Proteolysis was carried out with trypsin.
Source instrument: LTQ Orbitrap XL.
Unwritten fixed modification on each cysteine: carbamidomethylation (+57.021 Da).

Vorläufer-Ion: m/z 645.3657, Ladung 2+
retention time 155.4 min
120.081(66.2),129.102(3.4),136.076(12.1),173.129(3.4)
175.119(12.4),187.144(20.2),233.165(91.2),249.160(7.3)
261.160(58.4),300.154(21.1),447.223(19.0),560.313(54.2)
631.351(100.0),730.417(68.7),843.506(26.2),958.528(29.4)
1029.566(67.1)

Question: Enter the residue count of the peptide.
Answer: Residues: 12.

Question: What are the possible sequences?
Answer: FLADLVAGTQVR (99%)

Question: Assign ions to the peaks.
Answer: 120.081 = immonium F, 175.119 = y1, 233.165 = a2, 261.160 = b2, 300.154 = int LAD, 447.223 = b4, 560.313 = b5, 631.351 = y6, 730.417 = b7, 843.506 = y8, 958.528 = y9, 1029.566 = y10

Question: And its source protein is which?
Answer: Probable nicotinate-nucleotide pyrophosphorylase [carboxylating] (nadC, Q88PR1), residues 121 to 132.

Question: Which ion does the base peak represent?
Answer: That peak, m/z 631.351, is y6: the last 6 residues (AGTQVR), charge 1+.